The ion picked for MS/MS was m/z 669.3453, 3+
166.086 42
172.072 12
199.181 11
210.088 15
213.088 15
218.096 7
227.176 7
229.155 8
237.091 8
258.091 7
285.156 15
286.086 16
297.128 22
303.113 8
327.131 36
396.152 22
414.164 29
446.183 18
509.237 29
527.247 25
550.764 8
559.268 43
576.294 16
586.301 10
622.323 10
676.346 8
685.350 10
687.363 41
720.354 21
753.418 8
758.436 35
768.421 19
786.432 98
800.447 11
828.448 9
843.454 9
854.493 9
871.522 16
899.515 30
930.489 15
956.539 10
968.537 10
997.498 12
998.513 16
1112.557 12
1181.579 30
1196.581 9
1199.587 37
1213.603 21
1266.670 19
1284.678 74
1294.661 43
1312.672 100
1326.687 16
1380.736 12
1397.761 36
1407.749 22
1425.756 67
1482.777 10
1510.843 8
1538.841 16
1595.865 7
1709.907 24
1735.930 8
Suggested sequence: RC[+57.0215]EIKVPDNSIIIGNMF - 0.99
Modifications: carbamidomethylation on C2
Elemental formula: C87H144N24O26S2
Calculated mass: 2005.0125 Da
Precursor mass error: +0.8 ppm
Backbone bonds with an ion: 13 of 16
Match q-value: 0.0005
Source protein: Ig-like domain-containing protein (zig-11, Q9BPN5)
Protein positions: 114-130
Measured neutral mass: 2005.014 Da
Peak annotations:
ion	m/z
y1	166.086
y2	297.128
b3	446.183
b4	559.268
b5	687.363
b6	786.432
b8	998.513
b9	1112.557
b10	1199.587
b11	1312.672
b12	1425.756
b13	1538.841
b14	1595.865
b15	1709.907
b6-H2O	768.421
b10-H2O	1181.579
b11-H2O	1294.661
b12-H2O	1407.749
a6	758.436
a11	1284.678
a12	1397.761
a13	1510.843
internal GN	172.072
internal II-CO	199.181
internal PD	213.088
internal II	227.176
internal IGN	285.156
internal GNM	303.113
internal PDN	327.131
internal PDNS	414.164
internal PDNSI	527.247

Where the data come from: The material is from Caenorhabditis elegans. The sample: strain: syp-4::ha(ie29); gfp::cosa-1(meIs8); genotype: HA-tagged SYP-4, GFP-tagged COSA-1; material: meiotic nuclei from germline; time: young adult (48 hours after L1); medium: peptone-enriched nematode growth medium with E. coli OP50; treatment: bait: anti-HA antibody (SYP-4::HA); extract: anti-HA immunoprecipitation, in-gel digestion. The digesting enzyme was chymotrypsin.